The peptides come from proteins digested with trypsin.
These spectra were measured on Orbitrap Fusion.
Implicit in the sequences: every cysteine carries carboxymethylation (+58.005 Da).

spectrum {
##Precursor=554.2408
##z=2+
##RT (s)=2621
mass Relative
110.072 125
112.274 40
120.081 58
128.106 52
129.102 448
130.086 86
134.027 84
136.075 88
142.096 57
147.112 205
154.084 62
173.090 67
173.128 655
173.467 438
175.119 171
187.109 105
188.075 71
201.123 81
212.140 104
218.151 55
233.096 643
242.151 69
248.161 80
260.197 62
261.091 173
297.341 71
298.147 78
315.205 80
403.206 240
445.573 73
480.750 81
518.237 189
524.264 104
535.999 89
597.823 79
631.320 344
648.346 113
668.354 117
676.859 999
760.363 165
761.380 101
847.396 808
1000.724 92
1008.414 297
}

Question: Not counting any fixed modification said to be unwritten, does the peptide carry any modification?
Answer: No reportable modification.

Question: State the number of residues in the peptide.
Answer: Its length is 9 residues.

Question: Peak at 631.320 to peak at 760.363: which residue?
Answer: Observed difference: 129.043. Matching residue: glutamate (E). Residue mass: 129.043.

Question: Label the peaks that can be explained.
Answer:
* 175.119 = y1
* 233.096 = a2
* 261.091 = b2
* 403.206 = y3
* 518.237 = y4
* 631.320 = y5
* 760.363 = y6
* 847.396 = y7
* 1008.414 = y8

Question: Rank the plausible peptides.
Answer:
1) VCSELDNNR, high

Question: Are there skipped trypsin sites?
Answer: Count: 0.

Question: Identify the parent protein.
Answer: Epidermal growth factor receptor substrate 15 (EPS15, P42566), residues 585 to 593.

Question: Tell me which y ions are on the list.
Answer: y1, y3, y4, y5, y6, y7 and y8.

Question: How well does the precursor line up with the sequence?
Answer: The m/z should be 554.2404 in theory, so the error is +0.7 ppm.